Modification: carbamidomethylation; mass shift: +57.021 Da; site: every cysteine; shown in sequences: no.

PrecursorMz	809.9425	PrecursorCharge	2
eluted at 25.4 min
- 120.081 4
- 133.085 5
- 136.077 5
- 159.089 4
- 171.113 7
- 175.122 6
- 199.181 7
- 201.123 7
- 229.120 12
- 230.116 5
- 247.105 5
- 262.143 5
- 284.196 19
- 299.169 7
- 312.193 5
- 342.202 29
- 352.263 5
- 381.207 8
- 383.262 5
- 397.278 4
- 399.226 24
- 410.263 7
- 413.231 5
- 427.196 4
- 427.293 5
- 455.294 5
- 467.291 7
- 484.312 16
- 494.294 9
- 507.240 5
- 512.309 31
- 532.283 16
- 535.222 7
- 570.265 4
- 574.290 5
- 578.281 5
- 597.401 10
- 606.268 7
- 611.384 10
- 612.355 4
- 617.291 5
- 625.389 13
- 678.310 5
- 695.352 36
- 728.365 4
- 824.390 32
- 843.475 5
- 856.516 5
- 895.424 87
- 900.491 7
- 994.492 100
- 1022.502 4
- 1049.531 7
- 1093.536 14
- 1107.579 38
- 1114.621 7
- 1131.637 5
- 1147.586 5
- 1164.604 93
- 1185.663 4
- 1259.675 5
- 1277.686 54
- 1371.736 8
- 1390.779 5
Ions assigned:
mz,ion
175.12,y1
532.28,y5
695.35,y6
824.39,y7
895.42,y8
994.49,y9
1107.58,y10
1164.60,y11
1277.69,y12
1390.78,y13
229.12,b2
342.20,b3
455.29,b4
512.31,b5
625.39,b6
678.31,y6-NH3
1147.59,y11-NH3
574.29,y11-NH3^2
1259.68,y12-H2O
494.29,b5-H2O
201.12,a2
427.29,a4
484.31,a5
597.40,a6
171.11,int LG
284.20,int ILG
383.26,int LGIV
397.28,int ILGI
399.23,int DILG
136.08,Imm-Y
Potential peptides: {"LDILGIVAEYGNVSR": "55%", "LDIIGIVAEYGNVSR": "40%"}

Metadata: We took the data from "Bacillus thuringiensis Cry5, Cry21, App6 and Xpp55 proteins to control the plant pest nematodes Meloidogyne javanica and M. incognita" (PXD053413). The sample material stems from Bacillus thuringiensis. For digestion, trypsin was used. Spectra from TripleTOF 6600.